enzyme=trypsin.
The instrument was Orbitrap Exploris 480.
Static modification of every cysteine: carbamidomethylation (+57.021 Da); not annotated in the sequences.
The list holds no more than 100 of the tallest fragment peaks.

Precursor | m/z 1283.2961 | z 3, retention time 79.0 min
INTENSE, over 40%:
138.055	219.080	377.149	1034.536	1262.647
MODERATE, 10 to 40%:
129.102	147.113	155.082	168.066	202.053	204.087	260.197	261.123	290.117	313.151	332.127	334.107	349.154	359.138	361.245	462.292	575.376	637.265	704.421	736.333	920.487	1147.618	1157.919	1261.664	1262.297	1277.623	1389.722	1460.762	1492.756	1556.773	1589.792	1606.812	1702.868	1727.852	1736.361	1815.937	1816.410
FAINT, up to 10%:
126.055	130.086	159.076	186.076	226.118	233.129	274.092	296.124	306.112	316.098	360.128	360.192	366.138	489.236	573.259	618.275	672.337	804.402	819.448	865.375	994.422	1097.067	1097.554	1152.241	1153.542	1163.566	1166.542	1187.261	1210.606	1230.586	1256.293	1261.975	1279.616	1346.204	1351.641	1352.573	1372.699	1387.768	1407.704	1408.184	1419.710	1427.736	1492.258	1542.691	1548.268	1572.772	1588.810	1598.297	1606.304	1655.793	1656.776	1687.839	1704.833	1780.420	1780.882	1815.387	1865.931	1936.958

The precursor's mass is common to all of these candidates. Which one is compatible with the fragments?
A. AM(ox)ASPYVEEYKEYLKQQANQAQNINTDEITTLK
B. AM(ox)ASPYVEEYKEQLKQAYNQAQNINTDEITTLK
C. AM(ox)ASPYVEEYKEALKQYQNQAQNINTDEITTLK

B
Matched b and y ion counts: 30 for A, 34 for B and 30 for C.

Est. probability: 99%
Labelled peaks:
219.08	b2
377.15	b4
1034.54	y9
290.12	b3
462.29	y4
1736.36	y29(2+)
1261.66	y11
1460.76	y13
1389.72	y12
1606.81	y27(2+) iso1
1556.77	y26(2+)
704.42	y6
359.14	b4-H2O
129.10	y1-H2O
1147.62	y10
361.25	y3
147.11	y1
1702.87	y15
1492.76	y25(2+) iso1
155.08	b2-CH4SO
736.33	b7
920.49	y8
575.38	y5
1727.85	y29-NH3(2+)
260.20	y2
261.12	internal PY
349.15	a4
637.27	b6
1277.62	precursor-NH3(3+)
313.15	b4-CH4SO
1372.70	y12-NH3
1588.81	y14
1548.27	y26-NH3(2+)
1606.30	y27(2+)
1427.74	y24(2+)
819.45	y7
1865.93	y16
226.12	b3-CH4SO
1097.07	y19(2+)
130.09	y1-NH3
1346.20	y23(2+)
618.28	internal PYVEE
306.11	internal M(ox)AS
1936.96	y17
360.19	internal PYV
672.34	b7-CH4SO
1210.61	y31(3+)
489.24	internal PYVE
159.08	internal AS
1492.26	y25(2+)
1815.39	y31(2+)
865.38	b8
233.13	internal PY-CO
1542.69	b13
994.42	b9
1687.84	y28(2+)